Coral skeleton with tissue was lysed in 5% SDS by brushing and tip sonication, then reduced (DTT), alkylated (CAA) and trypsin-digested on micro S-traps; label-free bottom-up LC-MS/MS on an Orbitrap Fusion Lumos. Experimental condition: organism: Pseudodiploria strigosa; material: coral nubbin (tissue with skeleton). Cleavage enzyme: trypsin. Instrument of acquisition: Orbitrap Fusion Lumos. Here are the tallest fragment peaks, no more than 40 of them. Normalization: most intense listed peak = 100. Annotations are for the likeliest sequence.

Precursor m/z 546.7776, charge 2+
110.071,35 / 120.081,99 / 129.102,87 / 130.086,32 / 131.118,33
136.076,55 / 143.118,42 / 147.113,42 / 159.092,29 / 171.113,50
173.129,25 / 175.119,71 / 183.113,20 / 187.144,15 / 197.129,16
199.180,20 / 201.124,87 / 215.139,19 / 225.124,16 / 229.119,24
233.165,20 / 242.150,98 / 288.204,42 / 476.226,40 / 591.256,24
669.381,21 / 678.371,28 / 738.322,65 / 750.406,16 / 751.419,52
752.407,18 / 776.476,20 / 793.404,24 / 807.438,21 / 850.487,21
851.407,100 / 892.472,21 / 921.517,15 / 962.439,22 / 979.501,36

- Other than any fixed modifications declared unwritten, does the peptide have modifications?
  None to report.

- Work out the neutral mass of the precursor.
  1091.541 Da, where the mass equals 2 times (m/z − 1.00728).

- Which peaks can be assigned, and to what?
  [(175.119, "y1"), (476.226, "y3"), (591.256, "y4"), (738.322, "y5"), (851.407, "y6"), (242.150, "b2"), (962.439, "y7-NH3"), (225.124, "b2-NH3"), (120.081, "Imm-F"), (159.092, "Imm-W")]

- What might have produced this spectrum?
  LQLFDWDR
Assignment confidence: confident